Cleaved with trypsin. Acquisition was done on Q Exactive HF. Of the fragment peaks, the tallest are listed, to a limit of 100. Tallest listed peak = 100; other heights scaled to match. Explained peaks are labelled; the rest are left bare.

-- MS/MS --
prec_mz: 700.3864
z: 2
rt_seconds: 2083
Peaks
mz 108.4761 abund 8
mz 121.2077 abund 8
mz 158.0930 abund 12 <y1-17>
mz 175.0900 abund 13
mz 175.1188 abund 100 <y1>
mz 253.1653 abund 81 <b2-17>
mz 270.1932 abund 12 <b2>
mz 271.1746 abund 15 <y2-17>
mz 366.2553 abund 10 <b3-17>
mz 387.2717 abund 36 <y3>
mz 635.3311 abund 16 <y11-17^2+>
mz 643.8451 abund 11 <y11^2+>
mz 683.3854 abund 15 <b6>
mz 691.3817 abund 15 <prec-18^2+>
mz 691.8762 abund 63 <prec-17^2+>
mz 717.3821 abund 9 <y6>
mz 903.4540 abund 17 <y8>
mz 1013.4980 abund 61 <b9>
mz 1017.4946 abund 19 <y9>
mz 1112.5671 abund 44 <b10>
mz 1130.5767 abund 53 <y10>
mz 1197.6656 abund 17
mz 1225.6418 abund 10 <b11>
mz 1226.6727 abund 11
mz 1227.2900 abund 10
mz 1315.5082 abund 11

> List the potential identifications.
IRINGENSEVIR
Confidence in the match: 0.99